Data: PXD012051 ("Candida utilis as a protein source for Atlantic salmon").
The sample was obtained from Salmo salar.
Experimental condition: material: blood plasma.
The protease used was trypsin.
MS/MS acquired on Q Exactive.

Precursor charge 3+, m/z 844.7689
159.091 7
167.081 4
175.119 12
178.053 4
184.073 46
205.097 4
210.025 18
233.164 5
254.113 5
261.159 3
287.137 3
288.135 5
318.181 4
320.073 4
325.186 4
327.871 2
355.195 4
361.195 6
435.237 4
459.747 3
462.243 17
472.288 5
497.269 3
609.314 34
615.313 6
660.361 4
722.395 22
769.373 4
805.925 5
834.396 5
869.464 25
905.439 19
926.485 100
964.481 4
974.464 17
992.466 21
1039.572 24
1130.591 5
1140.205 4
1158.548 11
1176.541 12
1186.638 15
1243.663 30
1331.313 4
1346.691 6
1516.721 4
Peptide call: KDGITTSMASPSIGFLGFLFTWR [99%]
Formula: C118H178N28O32S
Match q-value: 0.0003
Protein: Apolipoprotein B-100 (apoba, A0A1S3SQ44)
Measured neutral mass: 2531.285 Da
Order not shown by the fragments: K1-M8, P11-S12
Ion assignments:
m/z 159.09: imm. W
m/z 175.12: y1
m/z 205.10: int GF
m/z 233.16: int FL-CO
m/z 261.16: int FL
m/z 288.14: int TW
m/z 318.18: int IGF
m/z 355.20: int PSIG
m/z 361.20: y2
m/z 435.24: y6^2
m/z 462.24: y3
m/z 497.27: b5-H2O
m/z 609.31: y4
m/z 722.40: y5
m/z 805.93: y14-NH3^2
m/z 834.40: b8
m/z 869.46: y6
m/z 905.44: b9
m/z 926.49: y7
m/z 974.46: b10-H2O
m/z 992.47: b10
m/z 1039.57: y8
m/z 1158.55: b12-H2O
m/z 1176.54: b12
m/z 1186.64: y9
m/z 1243.66: y10